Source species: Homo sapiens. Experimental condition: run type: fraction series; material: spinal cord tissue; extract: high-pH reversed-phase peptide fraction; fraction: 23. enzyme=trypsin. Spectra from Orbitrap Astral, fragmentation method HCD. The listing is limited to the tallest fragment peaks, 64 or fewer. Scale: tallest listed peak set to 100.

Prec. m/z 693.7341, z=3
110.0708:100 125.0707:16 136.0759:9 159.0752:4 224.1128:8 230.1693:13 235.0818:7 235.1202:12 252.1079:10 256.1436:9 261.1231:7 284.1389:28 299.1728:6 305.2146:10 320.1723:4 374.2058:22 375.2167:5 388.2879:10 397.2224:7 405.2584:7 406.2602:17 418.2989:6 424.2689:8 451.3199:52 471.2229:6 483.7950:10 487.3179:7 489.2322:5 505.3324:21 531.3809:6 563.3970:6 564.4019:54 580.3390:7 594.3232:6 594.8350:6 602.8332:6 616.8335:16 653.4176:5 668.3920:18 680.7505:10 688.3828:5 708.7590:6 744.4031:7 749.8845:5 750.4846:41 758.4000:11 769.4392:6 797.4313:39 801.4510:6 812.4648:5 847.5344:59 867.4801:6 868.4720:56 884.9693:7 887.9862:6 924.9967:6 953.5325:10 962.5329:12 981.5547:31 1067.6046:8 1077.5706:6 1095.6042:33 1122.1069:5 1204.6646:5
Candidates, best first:
1) (tmtpro)-TVYEALNHPWLK(tmtpro) - 0.99
Modified residues: a TMTpro tag on the N-terminus and a TMTpro tag on K12 | Formula: C86[13C]14H153N19[15N]4O24 | Error: -0.3 ppm | Backbone bonds with an ion: 11 of 11 | Precursor neutral mass: 2078.180 Da | Residues the ladder does not order: none
Ions assigned: 110.07 (imm(H)) | 136.08 (imm(Y)) | 224.11 (internal NH-CO) | 235.12 (internal HP) | 252.11 (internal NH) | 256.14 (internal PW-CO) | 284.14 (internal PW) | 299.17 (internal ALN) | 305.21 (tag ion) | 397.22 (internal PWL) | 406.26 (b1) | 424.27 (y4(2+)) | 451.32 (y1) | 487.32 (b2-H2O) | 505.33 (b2) | 564.40 (y2) | 616.83 (b8(2+)) | 668.39 (b3) | 749.88 (b10-NH3(2+)) | 750.48 (y3) | 758.40 (b10(2+)) | 769.44 (a4) | 797.43 (b4) | 847.53 (y4) | 868.47 (b5) | 981.55 (b6) | 1067.60 (a7) | 1095.60 (b7)